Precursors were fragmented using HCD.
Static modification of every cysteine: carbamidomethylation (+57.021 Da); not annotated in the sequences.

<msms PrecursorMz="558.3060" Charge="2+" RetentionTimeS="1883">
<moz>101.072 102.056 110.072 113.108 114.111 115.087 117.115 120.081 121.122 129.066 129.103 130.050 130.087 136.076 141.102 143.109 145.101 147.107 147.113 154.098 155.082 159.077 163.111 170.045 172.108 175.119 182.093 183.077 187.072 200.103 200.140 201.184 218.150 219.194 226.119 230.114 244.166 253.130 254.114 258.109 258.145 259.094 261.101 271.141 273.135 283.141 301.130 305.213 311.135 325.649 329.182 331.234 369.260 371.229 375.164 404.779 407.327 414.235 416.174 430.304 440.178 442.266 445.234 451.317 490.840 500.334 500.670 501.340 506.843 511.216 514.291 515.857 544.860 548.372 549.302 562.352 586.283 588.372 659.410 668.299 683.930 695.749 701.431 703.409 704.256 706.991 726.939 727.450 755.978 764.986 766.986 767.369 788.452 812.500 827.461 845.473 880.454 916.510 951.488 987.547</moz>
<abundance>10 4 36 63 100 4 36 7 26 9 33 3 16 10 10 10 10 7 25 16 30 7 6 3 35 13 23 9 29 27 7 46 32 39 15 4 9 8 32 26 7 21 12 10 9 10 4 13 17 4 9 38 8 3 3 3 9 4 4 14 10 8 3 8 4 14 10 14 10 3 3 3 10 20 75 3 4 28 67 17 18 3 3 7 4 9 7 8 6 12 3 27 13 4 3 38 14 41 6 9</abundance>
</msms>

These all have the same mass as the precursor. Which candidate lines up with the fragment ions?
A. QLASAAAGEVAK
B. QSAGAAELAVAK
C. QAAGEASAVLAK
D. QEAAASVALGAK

Chosen: C (QAAGEASAVLAK).

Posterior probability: 0.99
Assigned peaks: 549.302 p-H2O^2 | 659.410 y7 | 916.510 y10 | 845.473 y9 | 331.234 y3 | 172.108 a2 | 129.103 y1-H2O | 218.150 y2 | 254.114 b3-NH3 | 187.072 int GE | 588.372 y6 | 200.103 b2 | 767.369 b9-H2O | 258.109 int AGE | 147.113 y1 | 182.093 b2-H2O | 668.299 b8-H2O | 311.135 b4-NH3 | 130.087 y1-NH3 | 880.454 b10-H2O | 501.340 y5 | 430.304 y4 | 788.452 y8 | 271.141 b3 | 101.072 a1 | 440.178 b5-NH3 | 987.547 y11 | 183.077 b2-NH3 | 129.066 int AG | 329.182 int ASAV | 253.130 b3-H2O | 258.145 int SAV | 159.077 int AS | 200.140 y2-H2O | 951.488 b11-H2O | 102.056 immonium E | 230.114 int ASA | 414.235 y9-H2O^2 | 827.461 y9-H2O | 511.216 b6-NH3 | 371.229 int SAVL